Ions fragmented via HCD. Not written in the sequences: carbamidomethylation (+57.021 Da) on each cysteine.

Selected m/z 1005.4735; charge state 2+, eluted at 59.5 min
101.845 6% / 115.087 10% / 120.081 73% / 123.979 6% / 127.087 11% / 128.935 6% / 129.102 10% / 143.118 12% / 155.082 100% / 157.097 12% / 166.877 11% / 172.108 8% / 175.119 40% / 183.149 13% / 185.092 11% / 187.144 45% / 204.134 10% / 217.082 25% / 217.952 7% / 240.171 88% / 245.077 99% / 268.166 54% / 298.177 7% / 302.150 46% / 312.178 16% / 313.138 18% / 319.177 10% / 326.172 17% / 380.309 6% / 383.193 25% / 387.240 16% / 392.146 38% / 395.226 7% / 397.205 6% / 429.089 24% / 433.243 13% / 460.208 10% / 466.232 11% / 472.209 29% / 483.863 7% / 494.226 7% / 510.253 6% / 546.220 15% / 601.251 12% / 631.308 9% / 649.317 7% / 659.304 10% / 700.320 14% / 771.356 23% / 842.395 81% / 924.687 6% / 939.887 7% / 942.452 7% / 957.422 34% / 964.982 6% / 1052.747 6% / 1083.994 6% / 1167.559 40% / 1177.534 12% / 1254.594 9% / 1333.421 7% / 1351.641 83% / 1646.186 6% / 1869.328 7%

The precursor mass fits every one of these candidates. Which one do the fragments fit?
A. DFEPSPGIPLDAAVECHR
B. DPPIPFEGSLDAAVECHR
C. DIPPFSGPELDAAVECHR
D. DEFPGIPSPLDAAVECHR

D - DEFPGIPSPLDAAVECHR. Ion matches (b and y): 10 for A, 8 for B, 9 for C and 15 for D.

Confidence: almost certain
Peak annotations: 155.082 (int. PG), 245.077 (b2), 1351.641 (y12), 842.395 (y7), 120.081 (imm F), 268.166 (int. PGI), 302.150 (int. FPG), 1167.559 (y10), 175.119 (y1), 392.146 (b3), 957.422 (y8), 472.209 (y3), 217.082 (a2), 771.356 (y6), 326.172 (int. PLD), 312.178 (y2), 546.220 (b5), 700.320 (y5), 157.097 (int. PS-CO), 601.251 (y4), 127.087 (int. PG-CO), 185.092 (int. PS), 659.304 (b6), 1254.594 (y11), 631.308 (a6), 298.177 (int. IPS), 510.253 (int. PSPLD), 397.205 (int. PLDA)